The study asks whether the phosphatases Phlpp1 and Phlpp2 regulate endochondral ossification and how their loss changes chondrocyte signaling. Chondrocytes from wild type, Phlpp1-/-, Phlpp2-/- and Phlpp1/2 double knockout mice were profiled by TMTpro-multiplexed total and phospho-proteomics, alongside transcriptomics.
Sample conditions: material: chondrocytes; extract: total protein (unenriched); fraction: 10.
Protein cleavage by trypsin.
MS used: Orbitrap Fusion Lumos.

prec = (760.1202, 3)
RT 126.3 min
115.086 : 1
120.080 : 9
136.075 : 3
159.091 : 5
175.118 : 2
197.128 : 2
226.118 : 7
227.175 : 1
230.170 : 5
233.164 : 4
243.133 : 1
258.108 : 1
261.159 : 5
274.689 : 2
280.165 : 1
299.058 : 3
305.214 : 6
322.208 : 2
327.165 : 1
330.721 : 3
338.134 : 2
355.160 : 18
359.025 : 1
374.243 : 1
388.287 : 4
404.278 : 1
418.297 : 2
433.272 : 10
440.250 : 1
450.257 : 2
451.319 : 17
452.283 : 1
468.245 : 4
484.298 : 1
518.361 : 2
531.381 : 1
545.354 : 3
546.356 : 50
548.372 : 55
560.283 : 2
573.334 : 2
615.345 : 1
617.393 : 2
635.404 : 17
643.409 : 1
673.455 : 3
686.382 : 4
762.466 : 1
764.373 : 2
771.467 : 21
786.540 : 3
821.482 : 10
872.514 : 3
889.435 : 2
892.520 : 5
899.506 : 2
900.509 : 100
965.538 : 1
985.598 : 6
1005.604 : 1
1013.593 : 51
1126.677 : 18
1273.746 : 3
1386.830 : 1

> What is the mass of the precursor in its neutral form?
2277.339 Da. Working: subtract the proton mass 1.00728 from the m/z, then multiply by 3.

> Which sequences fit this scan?
[TMTpro]-QLPQEIIFLAWSPK[TMTpro] - 0.99

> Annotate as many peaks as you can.
| m/z | ion |
|---|---|
| 120.080 | imm(F) |
| 159.091 | imm(W) |
| 226.118 | internal PQ |
| 227.175 | internal II |
| 233.164 | internal IF-CO |
| 243.133 | internal EI |
| 258.108 | internal QE |
| 261.159 | internal IF |
| 274.689 | y2++ |
| 305.214 | whole tag |
| 355.160 | internal PQE |
| 374.243 | internal IIF |
| 433.272 | b1 |
| 451.319 | y1 |
| 468.245 | internal LPQE |
| 518.361 | a2 |
| 546.356 | b2 |
| 548.372 | y2 |
| 617.393 | y3-H2O |
| 635.404 | y3 |
| 643.409 | b3 |
| 771.467 | b4 |
| 821.482 | y4 |
| 872.514 | a5 |
| 892.520 | y5 |
| 900.509 | b5 |
| 985.598 | a6 |
| 1005.604 | y6 |
| 1013.593 | b6 |
| 1126.677 | b7 |
| 1273.746 | b8 |
| 1386.830 | b9 |

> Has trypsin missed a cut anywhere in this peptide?
Missed sites: 0.

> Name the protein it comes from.
Anaphase-promoting complex subunit 4 (Anapc4, Q91W96), residues 18 to 31.

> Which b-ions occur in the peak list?
b1, b2, b3, b4, b5, b6, b7, b8 and b9.

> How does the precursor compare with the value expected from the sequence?
With a calculated m/z of 760.1200, the error comes to +0.2 ppm.